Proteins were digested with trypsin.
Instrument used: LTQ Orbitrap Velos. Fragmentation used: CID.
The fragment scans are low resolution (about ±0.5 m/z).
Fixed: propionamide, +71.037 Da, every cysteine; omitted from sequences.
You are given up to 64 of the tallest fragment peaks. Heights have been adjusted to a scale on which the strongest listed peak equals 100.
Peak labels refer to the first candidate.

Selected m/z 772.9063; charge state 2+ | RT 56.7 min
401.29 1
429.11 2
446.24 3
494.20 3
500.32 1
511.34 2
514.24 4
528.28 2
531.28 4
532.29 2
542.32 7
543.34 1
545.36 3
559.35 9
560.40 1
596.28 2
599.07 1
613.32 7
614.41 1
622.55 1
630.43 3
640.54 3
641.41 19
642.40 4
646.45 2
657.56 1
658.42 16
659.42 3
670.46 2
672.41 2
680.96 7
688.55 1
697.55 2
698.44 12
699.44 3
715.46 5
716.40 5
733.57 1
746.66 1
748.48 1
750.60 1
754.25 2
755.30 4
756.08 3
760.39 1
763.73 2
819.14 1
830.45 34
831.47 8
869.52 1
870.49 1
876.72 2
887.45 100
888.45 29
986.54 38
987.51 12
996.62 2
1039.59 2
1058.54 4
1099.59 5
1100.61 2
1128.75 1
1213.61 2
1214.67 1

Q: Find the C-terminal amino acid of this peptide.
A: R (arginine).

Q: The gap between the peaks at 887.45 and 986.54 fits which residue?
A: The gap comes to 99.09. The residue that fits is valine (V), residue mass 99.07.

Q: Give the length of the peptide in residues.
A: It has 14 residues.

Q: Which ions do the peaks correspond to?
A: b4 (446.24), y4-H2O (514.24), a5 (531.28), b5-NH3 (542.32), b5-NH3 isotope (543.34), b5 (559.35), b5 isotope (560.40), a6 (630.43), b6-H2O (640.54), b6-NH3 (641.41), b6-NH3 isotope (642.40), b6 (658.42), b6 isotope (659.42), y12^2 (680.96), b7-NH3 (698.44), b7-NH3 isotope (699.44), b7 (715.46), y7 (830.45), y7 isotope (831.47), y8 (887.45), y8 isotope (888.45), y9 (986.54), y9 isotope (987.51), y10 (1099.59), y10 isotope (1100.61), y11 (1213.61), y11 isotope (1214.67)

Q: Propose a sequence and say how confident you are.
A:
#1 LAFNLVGPSNDLER - 99%

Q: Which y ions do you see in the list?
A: y7, y8, y9, y10, y11 and y12.

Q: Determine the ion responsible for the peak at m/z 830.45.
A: m/z 830.45 is due to y7, that is, the last 7 residues (PSNDLER), charge 1+.